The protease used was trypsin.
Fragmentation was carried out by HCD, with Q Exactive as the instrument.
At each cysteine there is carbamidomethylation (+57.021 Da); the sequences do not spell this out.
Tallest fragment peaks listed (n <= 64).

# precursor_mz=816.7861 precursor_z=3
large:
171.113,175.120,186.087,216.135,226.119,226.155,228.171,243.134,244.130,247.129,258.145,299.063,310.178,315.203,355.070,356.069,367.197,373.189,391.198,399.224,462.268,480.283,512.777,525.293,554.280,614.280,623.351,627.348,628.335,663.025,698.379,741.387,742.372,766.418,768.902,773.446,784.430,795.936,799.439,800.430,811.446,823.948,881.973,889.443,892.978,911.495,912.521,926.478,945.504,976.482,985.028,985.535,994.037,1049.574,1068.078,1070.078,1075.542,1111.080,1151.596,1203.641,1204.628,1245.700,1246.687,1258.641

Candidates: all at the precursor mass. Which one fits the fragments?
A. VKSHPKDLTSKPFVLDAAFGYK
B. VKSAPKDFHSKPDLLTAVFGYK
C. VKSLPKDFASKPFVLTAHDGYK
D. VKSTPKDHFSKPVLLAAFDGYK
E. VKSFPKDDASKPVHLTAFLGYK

Answer: E
b and y ion matches: 7 for A, 7 for B, 7 for C, 8 for D and 25 for E.

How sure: 0.99
Explained peaks: 994.037 [y18²⁺], 799.439 [y7], 1245.700 [y11], 912.521 [y8], 1049.574 [y9], 525.293 [y9²⁺], 698.379 [y6], 1203.641 [b11], 623.351 [y11²⁺], 226.155 [internal PK], 367.197 [y3], 1111.080 [y20²⁺], 228.171 [b2], 985.535 [y18-NH3²⁺], 1070.078 [b20²⁺], 1075.542 [b10], 244.130 [internal KD], 480.283 [y4], 945.504 [y17²⁺], 315.203 [b3], 216.135 [internal KS], 784.430 [b7-H2O], 310.178 [y2], 614.280 [internal PKDDAS], 911.495 [b17²⁺], 985.028 [b18²⁺], 768.902 [b14²⁺], 1151.596 [b21²⁺], 627.348 [y5], 462.268 [b4], 171.113 [internal LG], 823.948 [y15²⁺]